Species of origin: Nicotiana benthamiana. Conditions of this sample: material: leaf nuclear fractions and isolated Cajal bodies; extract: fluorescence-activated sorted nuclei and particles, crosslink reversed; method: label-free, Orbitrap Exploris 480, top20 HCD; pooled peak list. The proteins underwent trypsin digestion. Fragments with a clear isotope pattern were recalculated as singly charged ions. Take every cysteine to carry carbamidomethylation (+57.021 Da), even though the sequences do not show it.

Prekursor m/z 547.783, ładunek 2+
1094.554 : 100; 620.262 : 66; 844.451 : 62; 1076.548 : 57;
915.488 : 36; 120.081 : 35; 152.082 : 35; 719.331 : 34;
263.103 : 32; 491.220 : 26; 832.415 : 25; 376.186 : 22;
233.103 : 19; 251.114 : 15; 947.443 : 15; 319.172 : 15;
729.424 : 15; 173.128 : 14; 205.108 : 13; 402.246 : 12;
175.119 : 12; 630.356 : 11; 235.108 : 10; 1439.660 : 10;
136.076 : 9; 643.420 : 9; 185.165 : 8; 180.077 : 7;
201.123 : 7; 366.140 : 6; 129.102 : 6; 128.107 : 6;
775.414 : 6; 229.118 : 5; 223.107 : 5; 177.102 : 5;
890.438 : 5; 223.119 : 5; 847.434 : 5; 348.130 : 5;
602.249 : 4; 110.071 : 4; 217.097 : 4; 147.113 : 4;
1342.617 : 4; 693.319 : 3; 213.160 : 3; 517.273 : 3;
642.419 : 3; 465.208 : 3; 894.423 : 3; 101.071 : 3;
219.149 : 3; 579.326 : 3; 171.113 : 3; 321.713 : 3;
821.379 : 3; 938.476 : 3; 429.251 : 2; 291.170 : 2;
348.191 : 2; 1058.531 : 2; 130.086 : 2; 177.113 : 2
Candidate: [Acetyl]-HADVLDQVR
Conf.: likely
Could also be: none
Precursor neutral mass: 1093.551 Da
Matched peaks:
1094.554 → prec
844.451 → y7
915.488 → y8
152.082 → a1
233.103 → b2-18
251.114 → b2
729.424 → y6
402.246 → y3
175.119 → y1
630.356 → y5
180.077 → b1
366.140 → b3
223.119 → a2
348.130 → b3-18
110.071 → imm H
693.319 → b6
517.273 → y4
465.208 → b4
101.071 → imm Q
821.379 → b7